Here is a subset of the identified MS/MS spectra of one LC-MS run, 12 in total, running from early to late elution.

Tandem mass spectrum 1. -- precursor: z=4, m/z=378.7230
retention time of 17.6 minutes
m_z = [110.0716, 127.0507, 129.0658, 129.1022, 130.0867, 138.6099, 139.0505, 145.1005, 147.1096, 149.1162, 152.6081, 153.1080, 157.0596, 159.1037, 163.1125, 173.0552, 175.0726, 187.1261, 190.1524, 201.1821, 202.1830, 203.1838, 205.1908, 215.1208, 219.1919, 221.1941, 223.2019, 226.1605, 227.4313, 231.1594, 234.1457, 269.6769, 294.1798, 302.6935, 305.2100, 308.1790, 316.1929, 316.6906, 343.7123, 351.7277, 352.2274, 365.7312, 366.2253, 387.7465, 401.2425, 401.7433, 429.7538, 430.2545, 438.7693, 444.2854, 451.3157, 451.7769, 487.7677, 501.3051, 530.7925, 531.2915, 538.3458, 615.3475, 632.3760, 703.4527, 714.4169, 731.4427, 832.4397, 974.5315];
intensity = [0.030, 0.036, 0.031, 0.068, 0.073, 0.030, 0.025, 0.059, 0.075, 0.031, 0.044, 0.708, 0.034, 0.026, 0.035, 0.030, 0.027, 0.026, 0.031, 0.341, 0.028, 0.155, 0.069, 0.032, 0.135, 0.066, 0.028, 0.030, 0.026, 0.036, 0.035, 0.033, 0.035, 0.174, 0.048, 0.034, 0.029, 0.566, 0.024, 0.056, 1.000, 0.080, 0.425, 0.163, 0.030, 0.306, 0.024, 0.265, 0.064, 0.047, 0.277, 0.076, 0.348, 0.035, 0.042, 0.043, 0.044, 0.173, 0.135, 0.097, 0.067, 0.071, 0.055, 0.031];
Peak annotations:
  226.16 y1++
  231.16 b1++
  269.68 y2++
  305.21 cleaved tag
  308.18 b3-NH3++
  316.69 b3++
  366.23 b4++
  401.74 b5++
  430.25 b6++
  451.32 y1+
  487.77 b7++
  501.31 b2-NH3+
  538.35 y2+
  615.35 b3-NH3+
  632.38 b3+
  703.45 a4+
  714.42 b4-NH3+
  731.44 b4+
  974.53 b7+
Candidate: [+304.2054]-RGNVAGDSK[+304.2054] (99%)
Error: -3.2 ppm | Observed mass: 1510.863 Da

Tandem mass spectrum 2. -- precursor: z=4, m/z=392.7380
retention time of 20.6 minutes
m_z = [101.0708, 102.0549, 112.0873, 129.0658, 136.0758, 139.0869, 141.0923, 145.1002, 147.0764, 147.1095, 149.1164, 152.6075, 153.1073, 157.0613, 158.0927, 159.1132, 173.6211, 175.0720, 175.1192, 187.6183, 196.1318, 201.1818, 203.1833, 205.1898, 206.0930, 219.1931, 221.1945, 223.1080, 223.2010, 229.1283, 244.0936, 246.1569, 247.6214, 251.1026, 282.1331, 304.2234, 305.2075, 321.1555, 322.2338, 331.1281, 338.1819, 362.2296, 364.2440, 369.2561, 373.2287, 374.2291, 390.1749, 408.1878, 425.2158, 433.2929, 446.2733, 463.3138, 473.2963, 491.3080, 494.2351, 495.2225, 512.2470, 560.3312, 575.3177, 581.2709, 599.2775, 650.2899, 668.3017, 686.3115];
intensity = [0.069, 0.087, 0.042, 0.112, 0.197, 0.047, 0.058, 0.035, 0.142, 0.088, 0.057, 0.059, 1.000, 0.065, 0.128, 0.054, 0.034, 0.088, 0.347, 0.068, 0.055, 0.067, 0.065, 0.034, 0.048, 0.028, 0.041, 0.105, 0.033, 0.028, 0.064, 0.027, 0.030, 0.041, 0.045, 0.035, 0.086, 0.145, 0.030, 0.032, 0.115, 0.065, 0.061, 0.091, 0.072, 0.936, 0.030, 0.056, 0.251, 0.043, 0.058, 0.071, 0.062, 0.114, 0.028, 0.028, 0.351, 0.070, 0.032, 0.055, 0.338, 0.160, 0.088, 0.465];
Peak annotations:
  101.07 immonium Q
  102.05 immonium E
  112.09 immonium R-NH3
  158.09 y1-NH3+
  175.12 y1+
  229.13 y2-NH3+
  246.16 y2+
  369.26 b1++
  433.29 b2++
  446.27 y4+
  575.32 y5+
Candidate: [+304.2054]-K[+304.2054]QQESLAR (90%)
Error: -4.7 ppm | Observed mass: 1566.923 Da

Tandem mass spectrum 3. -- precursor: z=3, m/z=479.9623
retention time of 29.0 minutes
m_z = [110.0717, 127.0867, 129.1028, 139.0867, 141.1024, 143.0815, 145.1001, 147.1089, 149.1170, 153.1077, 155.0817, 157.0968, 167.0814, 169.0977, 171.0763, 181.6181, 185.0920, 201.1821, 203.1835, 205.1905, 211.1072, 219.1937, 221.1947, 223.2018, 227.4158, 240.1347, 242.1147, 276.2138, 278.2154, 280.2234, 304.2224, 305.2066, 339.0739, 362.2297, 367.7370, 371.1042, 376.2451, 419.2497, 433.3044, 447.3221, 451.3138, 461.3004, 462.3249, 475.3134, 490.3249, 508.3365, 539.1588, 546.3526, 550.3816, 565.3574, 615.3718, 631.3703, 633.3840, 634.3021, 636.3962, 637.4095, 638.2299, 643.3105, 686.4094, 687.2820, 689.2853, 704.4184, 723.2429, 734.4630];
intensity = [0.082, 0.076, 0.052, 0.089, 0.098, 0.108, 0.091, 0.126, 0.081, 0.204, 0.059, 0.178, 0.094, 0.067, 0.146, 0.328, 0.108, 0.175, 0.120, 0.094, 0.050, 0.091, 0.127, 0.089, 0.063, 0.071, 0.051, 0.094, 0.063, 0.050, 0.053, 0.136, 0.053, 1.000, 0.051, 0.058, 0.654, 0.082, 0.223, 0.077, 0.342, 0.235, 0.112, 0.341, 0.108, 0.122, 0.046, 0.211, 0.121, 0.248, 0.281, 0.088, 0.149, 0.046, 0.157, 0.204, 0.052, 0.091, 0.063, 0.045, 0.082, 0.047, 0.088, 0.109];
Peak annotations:
  367.74 y4++
  376.25 b1+
  433.30 y1-H2O+
  447.32 a2+
  451.31 y1+
  475.31 b2+
  546.35 b3+
  550.38 y2+
  615.37 b4-H2O+
  633.38 b4+
  637.41 y3+
  686.41 b5-H2O+
  704.42 b5+
  734.46 y4+
Candidate: [+304.2054]-AVASAPSVK[+304.2054] (90%)
Error: -11.2 ppm | Observed mass: 1436.865 Da

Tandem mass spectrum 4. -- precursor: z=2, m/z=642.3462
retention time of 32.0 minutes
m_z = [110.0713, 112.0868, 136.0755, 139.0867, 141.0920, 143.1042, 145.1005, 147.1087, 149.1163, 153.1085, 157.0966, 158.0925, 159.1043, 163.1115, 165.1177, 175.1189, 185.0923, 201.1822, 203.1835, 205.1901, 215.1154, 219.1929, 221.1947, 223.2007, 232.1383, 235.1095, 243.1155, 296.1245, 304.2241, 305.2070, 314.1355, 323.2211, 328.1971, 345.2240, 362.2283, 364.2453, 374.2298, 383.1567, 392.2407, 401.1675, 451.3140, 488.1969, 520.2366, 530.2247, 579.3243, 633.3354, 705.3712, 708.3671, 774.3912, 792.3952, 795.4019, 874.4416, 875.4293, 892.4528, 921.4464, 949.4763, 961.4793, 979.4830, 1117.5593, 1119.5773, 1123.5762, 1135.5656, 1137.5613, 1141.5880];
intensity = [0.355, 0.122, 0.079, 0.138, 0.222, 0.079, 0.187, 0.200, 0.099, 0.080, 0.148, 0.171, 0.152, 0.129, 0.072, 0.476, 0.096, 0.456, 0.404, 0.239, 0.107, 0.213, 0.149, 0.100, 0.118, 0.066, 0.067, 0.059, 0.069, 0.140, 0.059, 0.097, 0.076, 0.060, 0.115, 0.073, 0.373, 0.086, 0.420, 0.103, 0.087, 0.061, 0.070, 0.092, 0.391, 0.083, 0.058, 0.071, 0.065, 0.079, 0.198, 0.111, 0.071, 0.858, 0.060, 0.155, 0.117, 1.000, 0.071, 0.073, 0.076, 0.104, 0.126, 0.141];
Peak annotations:
  112.09 immonium R-NH3
  158.09 y1-NH3+
  175.12 y1+
  215.12 y2-NH3+
  232.14 y2+
  296.12 internal-PSE-H2O
  314.14 internal-PSE
  328.20 y3-NH3+
  345.22 y3+
  364.25 a1+
  392.24 b1+
  401.17 internal-PSES
  579.32 y5+
  705.37 b4+
  708.37 y6+
  774.39 b5-H2O+
  795.40 y7+
  874.44 y8-H2O+
  875.43 y8-NH3+
  892.45 y8+
Candidate: [+304.2054]-SPSESFIGR (99%)
Error: -3.6 ppm | Observed mass: 1282.678 Da

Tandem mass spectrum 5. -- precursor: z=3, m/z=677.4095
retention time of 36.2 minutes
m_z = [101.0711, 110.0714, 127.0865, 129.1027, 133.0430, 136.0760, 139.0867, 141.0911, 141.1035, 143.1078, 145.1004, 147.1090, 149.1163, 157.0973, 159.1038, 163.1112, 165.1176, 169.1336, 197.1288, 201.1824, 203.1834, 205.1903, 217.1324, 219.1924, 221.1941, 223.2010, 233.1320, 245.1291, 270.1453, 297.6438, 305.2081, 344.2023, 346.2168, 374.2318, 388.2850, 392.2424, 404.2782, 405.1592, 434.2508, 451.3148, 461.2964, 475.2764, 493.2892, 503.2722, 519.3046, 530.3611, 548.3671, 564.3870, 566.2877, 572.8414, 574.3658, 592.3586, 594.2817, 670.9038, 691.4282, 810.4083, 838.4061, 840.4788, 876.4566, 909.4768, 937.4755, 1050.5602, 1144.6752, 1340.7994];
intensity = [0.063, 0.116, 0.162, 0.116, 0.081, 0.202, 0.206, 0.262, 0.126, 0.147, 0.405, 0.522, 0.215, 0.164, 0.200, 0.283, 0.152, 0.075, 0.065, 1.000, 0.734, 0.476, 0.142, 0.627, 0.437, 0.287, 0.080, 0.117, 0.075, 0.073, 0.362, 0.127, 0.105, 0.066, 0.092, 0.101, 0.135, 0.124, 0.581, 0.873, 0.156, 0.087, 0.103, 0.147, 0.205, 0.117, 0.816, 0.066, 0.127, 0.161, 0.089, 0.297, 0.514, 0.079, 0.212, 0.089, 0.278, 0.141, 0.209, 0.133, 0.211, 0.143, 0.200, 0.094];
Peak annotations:
  133.04 immonium C(cam)
  305.21 cleaved tag
  405.16 internal-C[+57.0215]PF
  434.25 b1+
  451.31 y1+
  548.37 y2+
  566.29 a2+
  594.28 b2+
  810.41 a4+
  838.41 b4+
  909.48 a5+
  937.48 b5+
  1050.56 b6+
Candidate: [+304.2054]-EC[+57.0215]PFVIK[+304.2054]PK[+304.2054] (99%)
Error: -4.7 ppm | Species: Capra hircus | Observed mass: 2029.207 Da

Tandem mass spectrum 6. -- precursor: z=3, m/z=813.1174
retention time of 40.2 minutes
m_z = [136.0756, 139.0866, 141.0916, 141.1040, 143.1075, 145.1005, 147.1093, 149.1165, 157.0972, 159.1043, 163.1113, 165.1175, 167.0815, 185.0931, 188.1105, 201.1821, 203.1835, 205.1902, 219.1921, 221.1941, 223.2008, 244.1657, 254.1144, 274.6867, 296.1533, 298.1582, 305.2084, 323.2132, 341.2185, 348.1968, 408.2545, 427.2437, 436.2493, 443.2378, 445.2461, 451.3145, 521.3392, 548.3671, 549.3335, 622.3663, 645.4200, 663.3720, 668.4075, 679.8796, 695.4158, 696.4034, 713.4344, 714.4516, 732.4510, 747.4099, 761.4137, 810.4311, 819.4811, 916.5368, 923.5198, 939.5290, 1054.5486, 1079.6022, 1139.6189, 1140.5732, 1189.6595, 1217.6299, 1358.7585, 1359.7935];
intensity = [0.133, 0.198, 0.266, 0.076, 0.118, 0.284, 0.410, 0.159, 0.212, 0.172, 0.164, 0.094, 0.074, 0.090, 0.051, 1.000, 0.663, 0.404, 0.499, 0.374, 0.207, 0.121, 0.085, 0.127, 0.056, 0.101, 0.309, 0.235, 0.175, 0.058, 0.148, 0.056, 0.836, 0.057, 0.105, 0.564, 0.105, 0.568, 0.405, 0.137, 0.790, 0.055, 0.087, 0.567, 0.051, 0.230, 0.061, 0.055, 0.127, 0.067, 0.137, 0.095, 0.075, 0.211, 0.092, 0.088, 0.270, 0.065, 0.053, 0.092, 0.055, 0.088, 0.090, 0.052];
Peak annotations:
  136.08 immonium Y
  274.69 y2++
  305.21 cleaved tag
  323.21 y3++
  408.25 a1+
  436.25 b1+
  451.31 y1+
  521.34 a2+
  548.37 y2+
  549.33 b2+
  622.37 b5++
  645.42 y3+
  668.41 a3+
  679.88 b6++
  696.40 b3+
  732.45 y4+
  761.41 b7++
  819.48 y5+
  916.54 y6+
  1079.60 y7+
  1358.76 b6+
Candidate: [+304.2054]-MLFK[+304.2054]DDYPSSPPK[+304.2054] (99%)
Error: -7.7 ppm | Observed mass: 2436.330 Da

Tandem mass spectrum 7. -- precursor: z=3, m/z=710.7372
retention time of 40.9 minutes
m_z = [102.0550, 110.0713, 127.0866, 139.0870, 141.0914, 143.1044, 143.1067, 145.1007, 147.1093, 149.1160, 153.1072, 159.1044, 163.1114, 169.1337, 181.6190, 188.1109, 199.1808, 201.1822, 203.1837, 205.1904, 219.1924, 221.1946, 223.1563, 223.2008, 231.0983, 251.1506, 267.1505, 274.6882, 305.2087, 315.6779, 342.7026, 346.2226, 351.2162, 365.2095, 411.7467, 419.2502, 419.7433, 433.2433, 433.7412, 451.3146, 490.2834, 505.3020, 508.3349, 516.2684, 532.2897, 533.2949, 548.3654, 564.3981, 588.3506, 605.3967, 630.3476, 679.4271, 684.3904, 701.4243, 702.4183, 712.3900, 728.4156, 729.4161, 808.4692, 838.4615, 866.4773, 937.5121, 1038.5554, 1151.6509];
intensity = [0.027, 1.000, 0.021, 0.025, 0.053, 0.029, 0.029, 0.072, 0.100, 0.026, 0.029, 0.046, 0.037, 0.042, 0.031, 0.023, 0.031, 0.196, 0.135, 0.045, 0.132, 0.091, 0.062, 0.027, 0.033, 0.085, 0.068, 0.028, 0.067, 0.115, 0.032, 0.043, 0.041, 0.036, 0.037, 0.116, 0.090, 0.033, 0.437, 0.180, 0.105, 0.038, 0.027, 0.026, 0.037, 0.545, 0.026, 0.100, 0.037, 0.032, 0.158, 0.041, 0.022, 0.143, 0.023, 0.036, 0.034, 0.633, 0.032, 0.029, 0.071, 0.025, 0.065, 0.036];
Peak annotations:
  102.06 immonium E
  110.07 immonium H
  223.16 internal-HL-CO
  231.10 internal-TE
  251.15 internal-HL
  305.21 cleaved tag
  419.25 b1+
  433.74 b5++
  451.31 y1+
  490.28 b6++
  505.30 a2+
  516.27 b2-NH3+
  533.29 b2+
  564.40 y2+
  588.35 b8-H2O++
  630.35 b3+
  679.43 y3+
  701.42 a4+
  712.39 b4-NH3+
  729.42 b4+
  808.47 y4+
  866.48 b5+
  937.51 y5+
  1038.56 y6+
  1151.65 y7+
Candidate: [+304.2054]-NNPVHLITEEDLK[+304.2054] (99%)
Error: -2.1 ppm | Observed mass: 2129.190 Da

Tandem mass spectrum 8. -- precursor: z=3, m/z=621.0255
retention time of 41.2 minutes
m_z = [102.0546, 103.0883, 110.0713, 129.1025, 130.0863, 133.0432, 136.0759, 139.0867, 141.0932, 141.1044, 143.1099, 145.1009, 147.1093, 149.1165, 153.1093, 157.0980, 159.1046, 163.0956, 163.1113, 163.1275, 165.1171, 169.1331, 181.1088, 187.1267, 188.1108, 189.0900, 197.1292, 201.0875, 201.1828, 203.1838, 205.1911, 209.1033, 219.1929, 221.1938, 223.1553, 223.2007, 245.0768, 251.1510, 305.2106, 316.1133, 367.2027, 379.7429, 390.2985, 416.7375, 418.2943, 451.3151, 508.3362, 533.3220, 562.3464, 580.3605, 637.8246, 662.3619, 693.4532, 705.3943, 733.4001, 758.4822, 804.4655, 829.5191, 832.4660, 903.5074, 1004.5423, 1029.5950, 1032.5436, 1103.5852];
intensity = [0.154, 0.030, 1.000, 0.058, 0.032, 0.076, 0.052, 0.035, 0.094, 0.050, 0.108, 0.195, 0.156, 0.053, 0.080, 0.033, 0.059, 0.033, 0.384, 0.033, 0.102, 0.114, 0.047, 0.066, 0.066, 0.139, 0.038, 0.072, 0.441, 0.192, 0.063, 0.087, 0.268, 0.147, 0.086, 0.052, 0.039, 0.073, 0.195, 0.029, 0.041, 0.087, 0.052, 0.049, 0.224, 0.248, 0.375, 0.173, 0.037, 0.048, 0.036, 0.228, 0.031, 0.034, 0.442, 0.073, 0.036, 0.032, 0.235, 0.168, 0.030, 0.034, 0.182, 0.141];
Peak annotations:
  102.05 immonium E
  110.07 immonium H
  181.11 internal-AH-CO
  201.09 internal-EA
  209.10 internal-AH
  223.16 internal-HL-CO
  245.08 internal-DE
  251.15 internal-HL
  305.21 cleaved tag
  316.11 internal-DEA
  379.74 y4++
  390.30 a1+
  418.29 b1+
  451.32 y1+
  508.34 y2+
  533.32 b2+
  662.36 b3+
  733.40 b4+
  758.48 y4+
  829.52 y5+
  832.47 b5+
  903.51 b6+
  1029.60 y7+
  1032.54 b7+
  1103.59 b8+
Candidate: [+304.2054]-LDEAVAEAHLGK[+304.2054] (99%)
Error: -1.1 ppm | Observed mass: 1860.055 Da

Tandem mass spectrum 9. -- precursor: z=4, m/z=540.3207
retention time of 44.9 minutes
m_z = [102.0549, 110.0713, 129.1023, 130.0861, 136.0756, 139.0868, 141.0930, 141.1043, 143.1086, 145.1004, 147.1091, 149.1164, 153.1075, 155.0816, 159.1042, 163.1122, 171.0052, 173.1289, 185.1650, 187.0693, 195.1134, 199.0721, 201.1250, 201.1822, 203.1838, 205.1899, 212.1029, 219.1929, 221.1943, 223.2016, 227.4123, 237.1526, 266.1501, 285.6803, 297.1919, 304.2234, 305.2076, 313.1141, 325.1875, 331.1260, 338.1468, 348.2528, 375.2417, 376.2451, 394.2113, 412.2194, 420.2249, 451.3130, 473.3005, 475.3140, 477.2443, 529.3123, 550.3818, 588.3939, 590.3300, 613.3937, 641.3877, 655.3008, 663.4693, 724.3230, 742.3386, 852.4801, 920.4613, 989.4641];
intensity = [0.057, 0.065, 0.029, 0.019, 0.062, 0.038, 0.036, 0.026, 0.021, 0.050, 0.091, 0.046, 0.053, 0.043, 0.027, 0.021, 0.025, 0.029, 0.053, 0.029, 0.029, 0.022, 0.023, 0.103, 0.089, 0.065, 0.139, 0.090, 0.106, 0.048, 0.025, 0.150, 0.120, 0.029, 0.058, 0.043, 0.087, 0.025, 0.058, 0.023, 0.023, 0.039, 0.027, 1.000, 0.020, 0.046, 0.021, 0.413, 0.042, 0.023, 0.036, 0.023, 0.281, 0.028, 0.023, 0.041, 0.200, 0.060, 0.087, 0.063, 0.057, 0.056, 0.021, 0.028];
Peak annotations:
  102.05 immonium E
  155.08 internal-PG
  187.07 internal-GE
  212.10 internal-PGG
  266.15 internal-PPA
  305.21 cleaved tag
  348.25 a1+
  376.25 b1+
  451.31 y1+
  473.30 b2+
  477.24 internal-PPAPGG
  550.38 y2+
  613.39 a4+
  641.39 b4+
  663.47 y3+
  852.48 b7+
Candidate: [+304.2054]-APPAPGGLSGGESLLVK[+304.2054] (90%)
Error: -3.8 ppm | Species: Capra hircus | Observed mass: 2157.254 Da

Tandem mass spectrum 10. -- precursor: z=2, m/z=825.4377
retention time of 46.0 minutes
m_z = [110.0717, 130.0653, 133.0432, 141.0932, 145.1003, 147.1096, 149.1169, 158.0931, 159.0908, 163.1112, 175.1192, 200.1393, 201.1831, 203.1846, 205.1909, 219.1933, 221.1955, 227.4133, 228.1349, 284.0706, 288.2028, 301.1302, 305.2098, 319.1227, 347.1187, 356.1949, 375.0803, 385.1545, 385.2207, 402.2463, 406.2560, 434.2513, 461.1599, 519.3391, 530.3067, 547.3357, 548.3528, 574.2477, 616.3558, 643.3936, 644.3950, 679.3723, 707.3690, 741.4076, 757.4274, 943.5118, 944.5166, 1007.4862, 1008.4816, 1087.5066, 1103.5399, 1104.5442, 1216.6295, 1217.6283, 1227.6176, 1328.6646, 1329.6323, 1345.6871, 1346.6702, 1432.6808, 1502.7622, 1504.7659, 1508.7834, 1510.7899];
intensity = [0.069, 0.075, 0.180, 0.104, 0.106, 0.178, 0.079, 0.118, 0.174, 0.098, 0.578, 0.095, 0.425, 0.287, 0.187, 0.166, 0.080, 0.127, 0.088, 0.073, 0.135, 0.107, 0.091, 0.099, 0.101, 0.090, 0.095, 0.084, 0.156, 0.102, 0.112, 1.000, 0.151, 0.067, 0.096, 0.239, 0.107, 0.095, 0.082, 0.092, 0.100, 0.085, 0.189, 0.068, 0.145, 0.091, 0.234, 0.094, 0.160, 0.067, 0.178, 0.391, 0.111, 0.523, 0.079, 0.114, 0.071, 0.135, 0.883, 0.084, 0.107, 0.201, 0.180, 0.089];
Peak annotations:
  133.04 immonium C(cam)
  158.09 y1-NH3+
  159.09 immonium W
  175.12 y1+
  288.20 y2+
  305.21 cleaved tag
  356.19 internal-NLQ
  385.22 y3-NH3+
  402.25 y3+
  406.26 a1+
  434.25 b1+
  461.16 internal-C[+57.0215]WN
  519.34 a2+
  530.31 y4+
  547.34 b2+
  574.25 internal-IC[+57.0215]WN
  643.39 y5+
  679.37 a3+
  707.37 b3+
  757.43 y6+
  943.51 y7+
  1007.49 b5+
  1103.54 y8+
  1216.63 y9+
Candidate: [+304.2054]-EIC[+57.0215]WNLQNIR (99%)
Error: -3.3 ppm | Observed mass: 1648.861 Da

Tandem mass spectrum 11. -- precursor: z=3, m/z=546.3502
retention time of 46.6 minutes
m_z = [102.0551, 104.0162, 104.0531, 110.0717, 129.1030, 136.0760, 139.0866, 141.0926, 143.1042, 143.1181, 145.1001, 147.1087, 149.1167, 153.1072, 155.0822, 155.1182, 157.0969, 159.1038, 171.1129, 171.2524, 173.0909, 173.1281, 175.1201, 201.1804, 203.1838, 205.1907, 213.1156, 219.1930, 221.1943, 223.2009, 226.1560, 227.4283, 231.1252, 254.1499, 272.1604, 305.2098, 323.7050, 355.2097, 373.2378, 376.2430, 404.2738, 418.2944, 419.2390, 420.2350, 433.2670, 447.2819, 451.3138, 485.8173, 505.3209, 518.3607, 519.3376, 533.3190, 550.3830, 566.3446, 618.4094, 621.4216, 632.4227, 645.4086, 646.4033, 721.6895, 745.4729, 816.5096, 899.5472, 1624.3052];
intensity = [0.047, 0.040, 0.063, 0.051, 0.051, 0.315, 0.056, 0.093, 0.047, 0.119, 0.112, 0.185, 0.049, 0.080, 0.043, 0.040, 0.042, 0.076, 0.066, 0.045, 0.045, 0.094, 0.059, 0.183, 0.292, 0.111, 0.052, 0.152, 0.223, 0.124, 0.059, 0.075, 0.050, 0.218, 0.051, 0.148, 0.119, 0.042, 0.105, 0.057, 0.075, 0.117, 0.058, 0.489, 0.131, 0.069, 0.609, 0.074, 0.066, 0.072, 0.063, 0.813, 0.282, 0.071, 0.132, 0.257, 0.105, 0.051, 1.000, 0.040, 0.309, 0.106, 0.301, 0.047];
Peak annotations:
  143.12 internal-VA-CO
  155.08 internal-AT-H2O
  171.11 internal-VA
  173.09 internal-AT
  254.15 internal-VAT-H2O
  272.16 internal-VAT
  305.21 cleaved tag
  420.24 b1+
  451.31 y1+
  505.32 a2+
  533.32 b2+
  550.38 y2+
  618.41 a3+
  621.42 y3+
  646.40 b3+
  745.47 b4+
  816.51 b5+
  899.55 b6-H2O+
Candidate: [+304.2054]-DLIVATVAVK[+304.2054] (99%)
Error: -5.9 ppm | Species: Capra hircus | Observed mass: 1636.029 Da

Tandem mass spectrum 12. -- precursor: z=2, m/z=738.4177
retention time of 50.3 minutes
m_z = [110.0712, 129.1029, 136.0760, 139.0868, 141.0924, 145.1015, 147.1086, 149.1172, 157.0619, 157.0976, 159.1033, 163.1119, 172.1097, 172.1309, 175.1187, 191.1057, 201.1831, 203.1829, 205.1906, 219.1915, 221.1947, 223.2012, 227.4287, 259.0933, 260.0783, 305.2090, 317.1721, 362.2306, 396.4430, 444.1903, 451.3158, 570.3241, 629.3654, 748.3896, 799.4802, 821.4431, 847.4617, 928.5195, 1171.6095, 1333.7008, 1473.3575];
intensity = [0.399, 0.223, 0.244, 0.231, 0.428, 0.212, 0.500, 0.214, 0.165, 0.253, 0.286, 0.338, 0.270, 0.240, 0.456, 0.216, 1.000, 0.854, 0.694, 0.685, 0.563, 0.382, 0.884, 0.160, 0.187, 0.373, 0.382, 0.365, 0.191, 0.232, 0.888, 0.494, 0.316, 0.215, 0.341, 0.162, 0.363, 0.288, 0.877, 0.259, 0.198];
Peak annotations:
  175.12 y1+
  362.23 b1+
  629.37 y6+
  748.39 b4+
  799.48 y8+
  847.46 b5+
  928.52 y9+
Candidate: [+304.2054]-GWEAVLAAAQR (90%)
Error: +0.6 ppm | Species: Capra hircus | Observed mass: 1474.821 Da

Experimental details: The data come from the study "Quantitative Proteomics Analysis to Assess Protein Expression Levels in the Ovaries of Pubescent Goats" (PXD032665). The sample analysed here came from Capra hircus. enzyme=trypsin. Spectrometer: Q Exactive HF.